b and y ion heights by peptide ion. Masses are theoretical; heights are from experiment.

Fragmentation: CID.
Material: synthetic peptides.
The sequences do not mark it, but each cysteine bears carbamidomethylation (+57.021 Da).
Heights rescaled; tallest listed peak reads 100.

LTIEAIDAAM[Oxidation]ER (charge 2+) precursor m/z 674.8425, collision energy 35
```text
1174.566; 7 <b11>
1134.546; 11 <y10>
1045.523; 6 <b10>
1021.462; 30 <y9>
898.488; 13 <b9>
892.419; 49 <y8>
827.451; 11 <b8>
821.382; 61 <y7>
756.414; 18 <b7>
708.298; 100 <y6>
641.387; 25 <b6>
618.300; 4 <y11 2+>
593.271; 32 <y5>
567.777; 49 <y10 2+>
528.303; 25 <b5>
522.234; 38 <y4>
511.235; 12 <y9 2+>
457.266; 13 <b4>
451.197; 35 <y3>
446.713; 2 <y8 2+>
411.195; 2 <y7 2+>
354.653; 2 <y6 2+>
328.223; 2 <b3>
304.162; 9 <y2>
215.139; 4 <b2>
```

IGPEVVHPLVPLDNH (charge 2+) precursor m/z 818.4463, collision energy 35
```text
1480.816; 11 <b14>
1368.727; 4 <y12>
1366.773; 13 <b13>
1251.746; 4 <b12>
1239.684; 1 <y11>
1140.616; 13 <y10>
1041.548; 100 <y9>
942.541; 8 <b9>
904.489; 39 <y8>
829.457; 1 <b8>
807.436; 5 <y7>
761.904; 27 <y14 2+>
740.912; 10 <b14 2+>
733.394; 50 <y13 2+>
732.404; 49 <b7>
694.352; 9 <y6>
683.890; 4 <b13 2+>
626.377; 2 <b12 2+>
620.346; 4 <y11 2+>
595.283; 72 <y5>
521.308; 1 <b10 2+>
498.231; 2 <y4>
496.277; 8 <b5>
397.208; 2 <b4>
385.147; 3 <y3>
270.120; 3 <y2>
```

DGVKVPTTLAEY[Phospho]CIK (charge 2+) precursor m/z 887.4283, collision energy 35
```text
1627.744; 2 <b14>
1514.660; 1 <b13>
1374.637; 14 <y11>
1275.569; 100 <y10>
1178.516; 3 <y9>
1111.599; 5 <b11>
1077.469; 4 <y8>
982.557; 3 <b10>
976.421; 4 <y7>
911.520; 4 <b9>
863.337; 11 <y6>
829.915; 38 <y14 2+>
814.375; 4 <b14 2+>
801.404; 12 <y13 2+>
798.436; 4 <b8>
792.300; 4 <y5>
757.833; 4 <b13 2+>
751.870; 12 <y12 2+>
697.388; 3 <b7>
677.818; 1 <b12 2+>
663.257; 5 <y4>
638.288; 3 <y10 2+>
596.340; 1 <b6>
499.287; 24 <b5>
491.782; 1 <b10 2+>
488.714; 1 <y7 2+>
456.263; 6 <b9 2+>
420.228; 1 <y3>
400.219; 8 <b4>
272.124; 2 <b3>
```

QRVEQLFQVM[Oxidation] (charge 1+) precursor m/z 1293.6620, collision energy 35
```text
1165.603; 25 <y9>
1128.616; 100 <b9>
1029.548; 12 <b8>
1009.502; 5 <y8>
910.434; 2 <y7>
901.489; 6 <b7>
754.421; 5 <b6>
641.337; 3 <b5>
513.278; 25 <b4>
384.235; 1 <b3>
```

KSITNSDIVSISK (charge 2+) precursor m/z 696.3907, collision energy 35
```text
1263.679; 2 <y12>
1245.668; 12 <b12>
1158.636; 41 <b11>
1063.563; 59 <y10>
1045.552; 17 <b10>
958.520; 59 <b9>
859.452; 29 <b8>
848.472; 100 <y8>
761.440; 37 <y7>
746.368; 20 <b7>
646.413; 45 <y6>
632.343; 12 <y12 2+>
631.341; 22 <b6>
623.338; 7 <b12 2+>
588.827; 4 <y11 2+>
579.822; 3 <b11 2+>
544.309; 35 <b5>
533.329; 43 <y5>
532.285; 3 <y10 2+>
523.280; 6 <b10 2+>
481.761; 3 <y9 2+>
479.764; 1 <b9 2+>
434.261; 86 <y4>
430.266; 2 <b4>
424.740; 40 <y8 2+>
381.224; 4 <y7 2+>
347.229; 12 <y3>
329.218; 5 <b3>
323.710; 2 <y6 2+>
316.174; 2 <b6 2+>
234.145; 29 <y2>
216.134; 9 <b2>
```

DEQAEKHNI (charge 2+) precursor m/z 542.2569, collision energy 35
```text
952.412; 2 <b8>
839.437; 6 <y7>
838.369; 4 <b7>
711.378; 29 <y6>
701.310; 2 <b6>
640.341; 16 <y5>
573.215; 12 <b5>
511.299; 31 <y4>
484.743; 47 <y8 2+>
476.710; 100 <b8 2+>
444.173; 15 <b4>
420.222; 23 <y7 2+>
419.688; 20 <b7 2+>
383.204; 15 <y3>
373.135; 13 <b3>
356.193; 4 <y6 2+>
351.159; 2 <b6 2+>
246.145; 12 <y2>
245.077; 17 <b2>
```

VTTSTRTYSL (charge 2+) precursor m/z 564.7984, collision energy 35
```text
1029.521; 8 <y9>
997.495; 17 <b9>
928.473; 100 <y8>
910.463; 96 <b8>
827.426; 29 <y7>
747.400; 29 <b7>
740.394; 21 <y6>
646.352; 21 <b6>
639.346; 17 <y5>
515.264; 17 <y9 2+>
499.251; 42 <b9 2+>
490.251; 42 <b5>
483.245; 17 <y4>
464.740; 50 <y8 2+>
455.735; 96 <b8 2+>
389.203; 4 <b4>
382.197; 17 <y3>
374.203; 8 <b7 2+>
370.701; 12 <y6 2+>
219.134; 46 <y2>
201.123; 29 <b2>
```

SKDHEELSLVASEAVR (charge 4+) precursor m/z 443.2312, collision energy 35
```text
748.865; 3 <b14 2+>
713.346; 13 <b13 2+>
648.825; 10 <b12 2+>
632.336; 12 <y6>
605.309; 45 <b11 2+>
597.263; 9 <b5>
569.791; 100 <b10 2+>
561.299; 28 <y5>
532.602; 5 <b15 3+>
520.256; 64 <b9 2+>
518.930; 1 <y14 3+>
499.579; 25 <b14 3+>
480.588; 1 <y13 3+>
475.900; 19 <b13 3+>
474.267; 19 <y4>
468.220; 3 <b4>
463.714; 7 <b8 2+>
432.886; 20 <b12 3+>
420.198; 7 <b7 2+>
403.875; 44 <b11 3+>
380.196; 11 <b10 3+>
366.206; 2 <y7 2+>
363.656; 6 <b6 2+>
347.173; 2 <b9 3+>
345.224; 40 <y3>
331.161; 1 <b3>
316.672; 20 <y6 2+>
299.135; 4 <b5 2+>
281.153; 25 <y5 2+>
274.187; 13 <y2>
242.773; 2 <b6 3+>
175.119; 4 <y1>
173.116; 2 <y3 2+>
```

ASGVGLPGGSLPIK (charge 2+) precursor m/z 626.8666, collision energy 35
```text
1106.620; 2 <b13>
938.567; 36 <y10>
896.484; 5 <b11>
881.545; 6 <y9>
783.400; 1 <b10>
768.461; 100 <y8>
671.409; 2 <y7>
614.387; 2 <y6>
582.325; 1 <b7>
547.832; 4 <y12 2+>
519.321; 3 <y11 2+>
485.272; 38 <b6>
470.334; 2 <y4>
384.734; 2 <y8 2+>
372.188; 2 <b5>
357.250; 6 <y3>
315.166; 6 <b4>
```